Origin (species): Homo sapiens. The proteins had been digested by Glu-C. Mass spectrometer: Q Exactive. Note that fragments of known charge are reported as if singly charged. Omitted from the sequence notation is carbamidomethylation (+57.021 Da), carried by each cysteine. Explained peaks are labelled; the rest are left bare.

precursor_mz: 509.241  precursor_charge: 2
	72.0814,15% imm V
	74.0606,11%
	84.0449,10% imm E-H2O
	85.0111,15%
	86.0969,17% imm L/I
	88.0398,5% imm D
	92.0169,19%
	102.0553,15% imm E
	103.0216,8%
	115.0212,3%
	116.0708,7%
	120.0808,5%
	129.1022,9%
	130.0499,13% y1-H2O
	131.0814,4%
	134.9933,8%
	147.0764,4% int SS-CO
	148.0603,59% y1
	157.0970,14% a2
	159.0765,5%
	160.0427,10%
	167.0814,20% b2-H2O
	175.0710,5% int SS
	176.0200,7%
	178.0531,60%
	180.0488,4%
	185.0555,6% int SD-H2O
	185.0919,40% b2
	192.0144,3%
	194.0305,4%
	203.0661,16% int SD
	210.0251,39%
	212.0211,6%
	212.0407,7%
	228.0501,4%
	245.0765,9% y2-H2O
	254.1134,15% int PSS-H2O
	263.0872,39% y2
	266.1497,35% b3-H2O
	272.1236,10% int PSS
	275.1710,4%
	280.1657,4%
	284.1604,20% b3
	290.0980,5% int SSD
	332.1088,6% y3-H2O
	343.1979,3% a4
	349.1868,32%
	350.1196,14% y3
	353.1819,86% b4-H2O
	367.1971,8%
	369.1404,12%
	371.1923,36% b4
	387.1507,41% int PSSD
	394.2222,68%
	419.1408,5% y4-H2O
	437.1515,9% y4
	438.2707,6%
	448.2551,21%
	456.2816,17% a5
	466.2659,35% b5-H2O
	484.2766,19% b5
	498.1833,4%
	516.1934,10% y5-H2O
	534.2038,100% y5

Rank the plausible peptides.
PSVSIPSSDE
Match probability: 99%
Alternative assignments: none found

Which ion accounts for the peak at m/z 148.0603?
mz=148.0603; ion=y1; description=the last residue (E), charge 1+